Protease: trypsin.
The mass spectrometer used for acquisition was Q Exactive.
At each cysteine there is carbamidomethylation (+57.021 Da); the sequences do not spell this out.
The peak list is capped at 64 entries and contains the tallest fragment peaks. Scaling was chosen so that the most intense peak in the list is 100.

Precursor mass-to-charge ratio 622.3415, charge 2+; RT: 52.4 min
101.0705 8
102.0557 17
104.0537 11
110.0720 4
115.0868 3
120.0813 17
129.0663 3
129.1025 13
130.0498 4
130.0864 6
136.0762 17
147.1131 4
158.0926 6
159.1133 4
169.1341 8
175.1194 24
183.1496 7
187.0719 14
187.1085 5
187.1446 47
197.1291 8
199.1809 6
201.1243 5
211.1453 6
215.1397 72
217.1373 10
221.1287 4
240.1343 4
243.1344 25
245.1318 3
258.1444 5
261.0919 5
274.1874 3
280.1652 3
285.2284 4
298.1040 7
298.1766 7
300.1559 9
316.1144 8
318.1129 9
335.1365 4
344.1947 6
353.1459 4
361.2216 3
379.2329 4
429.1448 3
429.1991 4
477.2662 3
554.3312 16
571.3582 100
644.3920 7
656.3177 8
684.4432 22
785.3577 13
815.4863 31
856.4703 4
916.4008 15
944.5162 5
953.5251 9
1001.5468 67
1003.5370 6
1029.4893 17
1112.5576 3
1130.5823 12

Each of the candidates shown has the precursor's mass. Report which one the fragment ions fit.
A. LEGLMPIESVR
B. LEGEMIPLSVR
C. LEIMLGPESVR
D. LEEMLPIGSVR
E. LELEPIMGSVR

B.

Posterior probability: 99%
Peak identities: y5+ = 571.3582, a2+ = 215.1397, y9+ = 1001.5468, y7+ = 815.4863, b2+ = 243.1344, y1+ = 175.1194, y6+ = 684.4432, imm(E) = 102.0557, y5-NH3+ = 554.3312, internal EG = 187.0719, y10+ = 1130.5823, imm(M) = 104.0537, internal MI-CO = 217.1373, b3+ = 300.1559, internal GEM = 318.1129, internal EGE = 316.1144, internal IP-CO = 183.1496, internal PLS = 298.1766, internal EGE-H2O = 298.1040, y3-NH3+ = 344.1947, y1-NH3+ = 158.0926, internal IP = 211.1453, y8+ = 944.5162, internal EM = 261.0919, internal LS = 201.1243, internal SV = 187.1085, b4+ = 429.1991, internal SV-CO = 159.1133, internal MI = 245.1318, y3+ = 361.2216, internal PLS-H2O = 280.1652, y2+ = 274.1874
Probable co-eluting peptide: TLLMEGNFYR [z=2] - y5+ = 656.3177, y6+ = 785.3577, y7+ = 916.4008, y8+ = 1029.4893